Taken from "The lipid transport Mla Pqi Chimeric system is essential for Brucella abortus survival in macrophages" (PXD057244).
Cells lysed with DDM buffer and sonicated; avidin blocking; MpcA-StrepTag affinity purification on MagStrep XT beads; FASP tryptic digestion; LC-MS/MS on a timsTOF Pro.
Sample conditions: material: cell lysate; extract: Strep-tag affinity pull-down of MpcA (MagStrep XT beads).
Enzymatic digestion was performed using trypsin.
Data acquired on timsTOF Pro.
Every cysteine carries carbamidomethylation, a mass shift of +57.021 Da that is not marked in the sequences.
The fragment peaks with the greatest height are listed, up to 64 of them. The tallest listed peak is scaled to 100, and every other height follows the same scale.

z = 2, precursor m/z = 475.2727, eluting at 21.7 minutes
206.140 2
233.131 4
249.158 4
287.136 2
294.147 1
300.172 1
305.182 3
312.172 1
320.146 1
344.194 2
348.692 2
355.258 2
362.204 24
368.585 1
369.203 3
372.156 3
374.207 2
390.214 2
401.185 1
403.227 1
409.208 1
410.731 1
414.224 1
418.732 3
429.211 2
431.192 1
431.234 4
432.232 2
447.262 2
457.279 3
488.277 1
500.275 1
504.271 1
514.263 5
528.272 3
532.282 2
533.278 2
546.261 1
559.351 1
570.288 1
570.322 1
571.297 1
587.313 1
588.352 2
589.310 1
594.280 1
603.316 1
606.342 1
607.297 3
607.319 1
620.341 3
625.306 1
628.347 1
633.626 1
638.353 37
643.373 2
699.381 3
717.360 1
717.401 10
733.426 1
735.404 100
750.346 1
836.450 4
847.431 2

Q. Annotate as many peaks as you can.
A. [(305.182, "y3"), (362.204, "y4"), (638.353, "y6"), (735.404, "y7"), (836.450, "y8"), (418.732, "y8^2"), (344.194, "y4-H2O"), (457.279, "y5-H2O"), (620.341, "y6-H2O"), (374.207, "internal PYI")]

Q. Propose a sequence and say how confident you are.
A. ITPYIGTGK
Estimated confidence: 0.99

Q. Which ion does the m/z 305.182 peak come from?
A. m/z 305.182: y3, the last 3 residues (TGK), charge 1+.